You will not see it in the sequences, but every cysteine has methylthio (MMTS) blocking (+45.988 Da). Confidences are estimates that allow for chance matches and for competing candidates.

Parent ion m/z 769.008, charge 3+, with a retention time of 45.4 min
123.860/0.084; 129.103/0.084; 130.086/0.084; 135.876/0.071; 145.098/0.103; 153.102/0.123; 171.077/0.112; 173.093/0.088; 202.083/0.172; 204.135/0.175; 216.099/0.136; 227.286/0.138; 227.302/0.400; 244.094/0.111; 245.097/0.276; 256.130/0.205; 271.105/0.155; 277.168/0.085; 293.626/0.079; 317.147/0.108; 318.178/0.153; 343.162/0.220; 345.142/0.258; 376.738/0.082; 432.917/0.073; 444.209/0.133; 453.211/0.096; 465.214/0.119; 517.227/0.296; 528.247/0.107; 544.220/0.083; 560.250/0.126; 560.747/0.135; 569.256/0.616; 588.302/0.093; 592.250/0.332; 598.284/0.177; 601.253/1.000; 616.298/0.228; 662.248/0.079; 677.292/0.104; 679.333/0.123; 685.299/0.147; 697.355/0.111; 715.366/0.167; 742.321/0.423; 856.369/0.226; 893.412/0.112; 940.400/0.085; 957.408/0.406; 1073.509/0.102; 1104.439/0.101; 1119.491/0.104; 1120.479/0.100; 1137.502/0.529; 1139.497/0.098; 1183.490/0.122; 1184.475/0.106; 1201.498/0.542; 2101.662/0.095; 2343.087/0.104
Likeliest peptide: ATTNEVVSNSTPM[Oxidation]TNGGYM[Oxidation]NGK [very high, 99%]
Mods: oxidation on M13 and oxidation on M19
Elemental formula: C92H149N27O38S2
Theoretical neutral mass: 2303.9998 Da
Share of listed intensity explained: 74%
Cleavages seen: 13 of 21
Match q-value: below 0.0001
Stretches of unproven order: A1-T2, T3-E5, S8-T11, G17-Y18, G21-K22
Explained peaks: 129.10 is y1-H2O | 130.09 is y1-NH3 | 145.10 is a2 | 173.09 is b2 | 202.08 is internal SN | 204.14 is y2 | 216.10 is internal TN | 244.09 is internal NE | 245.10 is internal PM[Oxidation] | 256.13 is b3-H2O | 317.15 is internal TTN | 318.18 is y3 | 343.16 is internal NEV | 345.14 is internal TNE | 444.21 is internal TNEV | 465.21 is y4 | 517.23 is b5 | 544.22 is y10-NH3^2 | 569.26 is y11-CH4SO^2 | 588.30 is a6 | 592.25 is y11-H2O^2 | 598.28 is b6-H2O | 601.25 is y11^2 | 616.30 is b6 | 685.30 is y6 | 697.36 is b7-H2O | 715.37 is b7 | 742.32 is y7 | 856.37 is y8 | 893.41 is y9-CH4SO | 957.41 is y9 | 1104.44 is y10 | 1137.50 is y11-CH4SO | 1183.49 is y11-H2O | 1184.48 is y11-NH3 | 1201.50 is y11

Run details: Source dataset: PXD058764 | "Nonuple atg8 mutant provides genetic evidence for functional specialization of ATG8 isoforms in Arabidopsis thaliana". This one is from Arabidopsis thaliana. Protease for the digest: trypsin. Peptides were fragmented with HCD and the spectra were recorded on Orbitrap Exploris 480.